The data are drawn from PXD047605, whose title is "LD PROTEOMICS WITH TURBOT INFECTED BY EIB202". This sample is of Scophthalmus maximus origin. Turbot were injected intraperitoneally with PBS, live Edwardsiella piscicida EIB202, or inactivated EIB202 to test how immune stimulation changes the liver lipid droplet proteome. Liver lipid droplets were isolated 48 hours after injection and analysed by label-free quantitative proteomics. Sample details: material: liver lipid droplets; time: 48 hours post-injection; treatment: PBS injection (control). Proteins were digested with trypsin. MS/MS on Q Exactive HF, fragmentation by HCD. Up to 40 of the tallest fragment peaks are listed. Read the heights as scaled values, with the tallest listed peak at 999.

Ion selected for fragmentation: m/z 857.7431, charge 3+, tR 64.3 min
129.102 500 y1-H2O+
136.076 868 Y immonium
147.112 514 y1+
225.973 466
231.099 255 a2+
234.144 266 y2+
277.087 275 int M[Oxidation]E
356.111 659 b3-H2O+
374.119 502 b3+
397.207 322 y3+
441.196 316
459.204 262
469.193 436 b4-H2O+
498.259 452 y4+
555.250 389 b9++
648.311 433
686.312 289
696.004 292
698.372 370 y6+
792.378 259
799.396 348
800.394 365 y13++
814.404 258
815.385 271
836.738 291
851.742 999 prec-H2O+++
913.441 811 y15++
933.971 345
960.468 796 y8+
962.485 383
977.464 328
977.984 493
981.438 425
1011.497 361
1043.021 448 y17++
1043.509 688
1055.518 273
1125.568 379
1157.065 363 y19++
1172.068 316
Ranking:
#1 EEDIMKPEHIM[Oxidation]ELFDSITYSK 0.90
Precursor mass error: +6.0 ppm | Explained intensity: 56% | Bond coverage: 12 of 20 | Measured neutral mass: 2570.207 Da | Order taken from the database: M5-K6, P7-E8, I10-L13, F14-D15, S16-I17